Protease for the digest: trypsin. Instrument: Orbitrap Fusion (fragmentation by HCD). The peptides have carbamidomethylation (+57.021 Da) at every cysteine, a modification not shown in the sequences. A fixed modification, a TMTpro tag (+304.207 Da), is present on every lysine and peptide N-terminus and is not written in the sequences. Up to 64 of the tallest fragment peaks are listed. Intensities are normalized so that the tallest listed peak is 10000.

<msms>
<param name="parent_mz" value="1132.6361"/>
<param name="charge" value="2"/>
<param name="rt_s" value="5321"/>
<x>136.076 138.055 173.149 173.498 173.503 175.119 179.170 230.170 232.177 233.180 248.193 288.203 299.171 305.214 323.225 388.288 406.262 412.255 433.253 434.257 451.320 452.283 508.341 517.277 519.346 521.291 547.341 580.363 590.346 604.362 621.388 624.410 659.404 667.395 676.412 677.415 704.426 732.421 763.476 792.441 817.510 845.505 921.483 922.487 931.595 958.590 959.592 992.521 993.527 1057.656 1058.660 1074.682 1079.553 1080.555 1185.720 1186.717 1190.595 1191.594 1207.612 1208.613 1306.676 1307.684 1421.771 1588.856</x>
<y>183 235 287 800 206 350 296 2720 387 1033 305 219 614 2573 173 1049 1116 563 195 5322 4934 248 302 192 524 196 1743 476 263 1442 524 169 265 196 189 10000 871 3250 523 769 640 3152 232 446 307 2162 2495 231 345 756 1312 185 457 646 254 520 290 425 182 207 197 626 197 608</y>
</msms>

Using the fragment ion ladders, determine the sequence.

The precursor m/z of 1132.6361 at charge 2+ translates to a neutral mass of 2263.258 Da.

y-ion series, C-terminus onward, starting at 19.018 (water plus a proton):
y1 451.320: +432.302 = K(+304.21)
y2 580.363: +129.043 = E
y3 677.415: +97.052 = P
y4 792.441: +115.026 = D
y5 921.483: +129.042 = E
y6 992.521: +71.038 = A
y7 1079.553: +87.032 = S
y8 1207.612: +128.059 = Q
y9 1306.676: +99.064 = V
Gap from the last y ion to MH+: 957.59 = a stretch of undetermined residues

b ladder as read from the N-terminus, with a proton (1.007) as the base:
b1 434.257: +433.250 = E with the terminal +304.21
b2 547.341: +113.084 = L/I
b3 604.362: +57.021 = G
b4 732.421: +128.059 = Q
b5 845.505: +113.084 = L/I
b6 958.590: +113.085 = L/I
b7 1057.656: +99.066 = V
b8 1185.720: +128.064 = Q

The matched sequence, EIGQLIVQSAEDPEK, has a theoretical mass of 2263.256 Da. These steps cannot tell L from I.

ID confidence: firm, 99%
Fragment annotation: 299.171 = int(IGQ) | 305.214 = intact tag | 406.262 = a1 | 412.255 = int(IGQL) | 434.257 = b1 | 451.320 = y1 | 519.346 = a2 | 547.341 = b2 | 580.363 = y2 | 604.362 = b3 | 659.404 = y3-H2O | 677.415 = y3 | 704.426 = a4 | 732.421 = b4 | 792.441 = y4 | 817.510 = a5 | 845.505 = b5 | 921.483 = y5 | 958.590 = b6 | 959.592 = b6 isotope | 992.521 = y6 | 1057.656 = b7 | 1079.553 = y7 | 1185.720 = b8 | 1190.595 = y8-NH3 | 1191.594 = y8-NH3 isotope | 1207.612 = y8 | 1208.613 = y8 isotope | 1306.676 = y9